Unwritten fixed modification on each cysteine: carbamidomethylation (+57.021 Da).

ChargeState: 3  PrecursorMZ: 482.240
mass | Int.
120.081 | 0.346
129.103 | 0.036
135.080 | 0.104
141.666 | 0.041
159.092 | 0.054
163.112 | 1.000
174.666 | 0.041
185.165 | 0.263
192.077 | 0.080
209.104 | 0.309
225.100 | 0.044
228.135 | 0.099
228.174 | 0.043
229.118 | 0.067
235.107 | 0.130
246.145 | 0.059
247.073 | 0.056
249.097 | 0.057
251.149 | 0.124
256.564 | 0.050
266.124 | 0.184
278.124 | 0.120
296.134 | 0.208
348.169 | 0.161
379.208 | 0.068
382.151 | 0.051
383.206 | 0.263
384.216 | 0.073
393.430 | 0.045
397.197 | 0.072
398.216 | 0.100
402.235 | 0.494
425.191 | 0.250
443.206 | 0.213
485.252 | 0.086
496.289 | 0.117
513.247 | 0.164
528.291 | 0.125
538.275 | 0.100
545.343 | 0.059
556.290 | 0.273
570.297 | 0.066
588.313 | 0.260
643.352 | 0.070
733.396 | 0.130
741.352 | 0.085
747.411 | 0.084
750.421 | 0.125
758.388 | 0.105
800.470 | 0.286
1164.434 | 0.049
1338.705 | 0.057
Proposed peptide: AHSFLMDFIHQV [99%]
Formula: C67H97N17O17S
Matched intensity: 41%
Backbone bonds with an ion: 9 of 11
Protein's organism: Homo sapiens
Residues the ladder does not order: A1-H2, Q11-V12
Peak annotations:
y2+ 246.145
y3+ 383.206
y4+ 496.289
y5+ 643.352
y6+ 758.388
b2+ 209.104
b3+ 296.134
b4+ 443.206
b5+ 556.290
y2-H2O+ 228.135
y2-NH3+ 229.118
y6-NH3+ 741.352
b3-H2O+ 278.124
b4-H2O+ 425.191
b5-H2O+ 538.275
a5+ 528.291
internal-IHQ 379.208
internal-HSFL 485.252
internal-DFIH 513.247
imm F 120.081

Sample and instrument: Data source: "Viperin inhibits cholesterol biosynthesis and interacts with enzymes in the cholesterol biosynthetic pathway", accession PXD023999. Source species: Homo sapiens. Sample conditions: strain: HEK293T; material: cells; genotype: 3x-FLAG-viperin overexpression; treatment: anti-FLAG pull-down; extract: anti-FLAG immunoprecipitation. Protein digestion was performed with trypsin. Setup: Orbitrap Fusion, HCD.